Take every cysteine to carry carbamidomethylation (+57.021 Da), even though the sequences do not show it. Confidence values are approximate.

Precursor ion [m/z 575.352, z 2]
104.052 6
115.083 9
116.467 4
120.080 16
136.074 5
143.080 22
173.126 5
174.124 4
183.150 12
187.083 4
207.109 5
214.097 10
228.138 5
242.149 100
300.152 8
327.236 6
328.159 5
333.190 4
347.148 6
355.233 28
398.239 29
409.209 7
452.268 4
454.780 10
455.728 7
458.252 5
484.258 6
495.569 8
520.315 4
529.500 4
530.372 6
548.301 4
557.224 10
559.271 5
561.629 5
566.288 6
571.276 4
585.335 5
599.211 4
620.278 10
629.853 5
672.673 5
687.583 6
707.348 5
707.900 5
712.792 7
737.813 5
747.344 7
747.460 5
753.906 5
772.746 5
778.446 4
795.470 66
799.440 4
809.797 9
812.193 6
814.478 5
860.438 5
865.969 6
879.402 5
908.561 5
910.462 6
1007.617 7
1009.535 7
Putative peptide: [+43.0058]-VVLPIEAPIR (confidence 0.30)
Observed mass: 1148.689 Da
Identified fragments:
m/z 143.080: b1
m/z 242.149: b2
m/z 327.236: a3
m/z 355.233: b3
m/z 398.239: y7²⁺
m/z 454.780: y8²⁺
m/z 585.335: y5
m/z 778.446: y7-NH3
m/z 795.470: y7
m/z 908.561: y8
m/z 1007.617: y9

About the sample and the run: The biological source of the sample is Homo sapiens. Experimental condition: strain: HepaRG; material: differentiated HepaRG cells; genotype: vector control. Cleaved with trypsin. These spectra were measured on 6550 iFunnel Q-TOF LC/MS.